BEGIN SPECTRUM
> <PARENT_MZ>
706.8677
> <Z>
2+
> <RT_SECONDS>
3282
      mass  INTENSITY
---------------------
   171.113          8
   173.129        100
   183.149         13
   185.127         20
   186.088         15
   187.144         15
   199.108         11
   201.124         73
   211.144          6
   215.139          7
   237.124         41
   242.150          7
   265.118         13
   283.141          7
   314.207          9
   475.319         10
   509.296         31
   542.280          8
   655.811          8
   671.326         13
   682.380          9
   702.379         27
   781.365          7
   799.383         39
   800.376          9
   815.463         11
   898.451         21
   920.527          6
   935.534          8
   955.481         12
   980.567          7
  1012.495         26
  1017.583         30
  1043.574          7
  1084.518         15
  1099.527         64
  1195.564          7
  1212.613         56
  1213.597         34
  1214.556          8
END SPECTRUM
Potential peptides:
* TVLSNVQEELDR(+10.01) (99%)
PTMs: a heavy SILAC label on R12
Molecular formula: C52[13C]6H99N13[15N]4O23
Calculated mass: 1411.7182 Da
Explained intensity: 53%
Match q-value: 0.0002
Organism: Homo sapiens
Observed mass: 1411.721 Da
Residues whose order the peaks leave open: T1-V2, E9-D11
Assigned peaks:
y1	185.127
y4	542.280
y5	671.326
y6	799.383
y7	898.451
y8	1012.495
y9	1099.527
y10	1212.613
b2	201.124
b3	314.207
y6-18	781.365
a2	173.129

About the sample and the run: The sample derives from Homo sapiens. Cleavage enzyme: trypsin. Instrument and fragmentation method: Q Exactive Plus, HCD.